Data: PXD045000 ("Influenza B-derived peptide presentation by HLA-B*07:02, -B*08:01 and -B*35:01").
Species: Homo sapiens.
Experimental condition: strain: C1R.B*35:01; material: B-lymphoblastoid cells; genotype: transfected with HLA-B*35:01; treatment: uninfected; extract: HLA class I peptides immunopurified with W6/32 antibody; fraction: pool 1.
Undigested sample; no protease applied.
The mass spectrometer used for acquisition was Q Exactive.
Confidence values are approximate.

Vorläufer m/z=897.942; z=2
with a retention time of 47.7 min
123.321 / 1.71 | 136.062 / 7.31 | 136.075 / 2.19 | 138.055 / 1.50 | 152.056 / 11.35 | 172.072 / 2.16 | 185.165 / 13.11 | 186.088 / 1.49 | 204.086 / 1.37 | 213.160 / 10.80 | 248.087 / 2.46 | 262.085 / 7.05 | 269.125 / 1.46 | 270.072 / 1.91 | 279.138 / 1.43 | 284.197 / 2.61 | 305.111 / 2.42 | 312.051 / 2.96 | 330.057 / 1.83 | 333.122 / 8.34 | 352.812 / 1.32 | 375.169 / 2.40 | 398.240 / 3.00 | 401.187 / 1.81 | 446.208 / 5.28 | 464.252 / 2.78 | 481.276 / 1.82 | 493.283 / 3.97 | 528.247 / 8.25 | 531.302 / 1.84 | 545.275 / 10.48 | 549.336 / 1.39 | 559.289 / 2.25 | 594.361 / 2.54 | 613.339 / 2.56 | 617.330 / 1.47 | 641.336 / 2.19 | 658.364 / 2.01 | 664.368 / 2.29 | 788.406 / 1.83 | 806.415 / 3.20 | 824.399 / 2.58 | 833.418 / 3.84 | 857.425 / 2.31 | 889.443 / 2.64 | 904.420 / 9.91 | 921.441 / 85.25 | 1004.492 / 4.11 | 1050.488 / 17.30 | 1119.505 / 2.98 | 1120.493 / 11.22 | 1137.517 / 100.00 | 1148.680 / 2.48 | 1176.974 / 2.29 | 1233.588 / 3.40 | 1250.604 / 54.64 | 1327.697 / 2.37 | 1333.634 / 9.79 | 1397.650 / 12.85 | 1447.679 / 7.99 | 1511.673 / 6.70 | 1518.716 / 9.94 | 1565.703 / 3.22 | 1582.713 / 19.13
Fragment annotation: 248.087 (y2) | 305.111 (y3) | 824.399 (y7) | 921.441 (y8) | 1050.488 (y9) | 1137.517 (y10) | 1250.604 (y11) | 1397.650 (y12) | 1511.673 (y13) | 1582.713 (y14) | 213.160 (b2) | 284.197 (b3) | 398.240 (b4) | 545.275 (b5) | 658.364 (b6) | 1327.697 (b12) | 664.368 (b12 2+) | 904.420 (y8-NH3) | 1119.505 (y10-H2O) | 1120.493 (y10-NH3) | 1233.588 (y11-NH3) | 1333.634 (y12-CH4SO) | 1447.679 (y13-CH4SO) | 1518.716 (y14-CH4SO) | 1565.703 (y14-NH3) | 481.276 (b5-CH4SO) | 528.247 (b5-NH3) | 594.361 (b6-CH4SO) | 641.336 (b6-NH3) | 185.165 (a2) | 172.072 (int(GN)) | 186.088 (int(AN)) | 262.085 (int(NM(ox))) | 333.122 (int(ANM(ox))) | 375.169 (int(NM(ox)I)) | 446.208 (int(LANM(ox))) | 136.075 (imm Y)
Best candidate: VLANM(ox)ISEPRISYGND
Posterior probability: 0.99
PTMs: oxidation on M5 | Monoisotopic mass: 1793.8618 Da | Share of listed intensity explained: 86% | Organism: Homo sapiens | Observed mass: 1793.869 Da